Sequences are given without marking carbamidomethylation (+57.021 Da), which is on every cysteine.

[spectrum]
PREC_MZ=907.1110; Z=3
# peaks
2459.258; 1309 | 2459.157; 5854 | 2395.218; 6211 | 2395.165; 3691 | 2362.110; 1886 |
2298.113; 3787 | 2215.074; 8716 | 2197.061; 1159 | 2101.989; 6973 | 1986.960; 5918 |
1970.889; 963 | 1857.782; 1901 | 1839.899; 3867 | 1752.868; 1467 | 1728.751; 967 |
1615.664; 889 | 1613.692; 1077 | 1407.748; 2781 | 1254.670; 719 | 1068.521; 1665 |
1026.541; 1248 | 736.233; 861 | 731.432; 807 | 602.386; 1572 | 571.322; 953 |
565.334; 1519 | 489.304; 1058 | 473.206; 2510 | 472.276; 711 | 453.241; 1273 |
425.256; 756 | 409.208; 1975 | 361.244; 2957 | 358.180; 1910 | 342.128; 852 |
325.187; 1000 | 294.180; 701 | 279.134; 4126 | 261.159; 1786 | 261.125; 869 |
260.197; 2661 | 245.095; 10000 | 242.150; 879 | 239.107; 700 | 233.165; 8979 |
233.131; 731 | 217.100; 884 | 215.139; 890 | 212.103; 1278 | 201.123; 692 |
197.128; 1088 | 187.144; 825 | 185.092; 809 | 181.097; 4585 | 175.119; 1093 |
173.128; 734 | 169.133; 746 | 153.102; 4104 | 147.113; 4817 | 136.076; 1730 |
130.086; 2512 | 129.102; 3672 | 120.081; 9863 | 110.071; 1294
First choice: FIPM[Oxidation]LDFSTEDYDREIELQTLK
Assignment confidence: very high
Modified residues: oxidation on M4; Chemical formula: C122H187N27O41S; Theoretical neutral mass: 2718.3098 Da; Explained intensity: 73%; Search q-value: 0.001; Measured neutral mass: 2718.311 Da
Matched peaks: 147.11 [y1], 260.20 [y2], 361.24 [y3], 489.30 [y4], 602.39 [y5], 731.43 [y6], 565.33 [y9(2+)], 1407.75 [y11], 1752.87 [y14], 1839.90 [y15], 1986.96 [y16], 2101.99 [y17], 2215.07 [y18], 2362.11 [y19], 2459.16 [y20], 261.16 [b2], 129.10 [y1-H2O], 130.09 [y1-NH3], 472.28 [y4-NH3], 2197.06 [y18-H2O], 2298.11 [y19-CH4SO], 2395.17 [y20-CH4SO], 1728.75 [b14-H2O], 1857.78 [b15-H2O], 1970.89 [b16-H2O], 233.17 [a2], 187.14 [internal TL-CO], 197.13 [internal TL-H2O], 215.14 [internal TL], 217.10 [internal PM[Oxidation]-CO], 233.13 [internal M[Oxidation]L-CO], 242.15 [internal LQ], 245.10 [internal PM[Oxidation]], 261.13 [internal M[Oxidation]L], 358.18 [internal IPM[Oxidation]], 473.21 [internal PM[Oxidation]LD], 120.08 [immonium F], 136.08 [immonium Y]

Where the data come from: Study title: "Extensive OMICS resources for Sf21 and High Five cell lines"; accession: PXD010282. Organisms in this study: Spodoptera frugiperda and Trichoplusia ni. Sample details: strain: Sf21; material: cells; extract: tryptic peptides, high pH reversed-phase prefractionated; method: MaxQuant Andromeda peak list, HCD FTMS. The digesting enzyme was trypsin. The software merged each recognised isotope cluster into one peak at charge 1.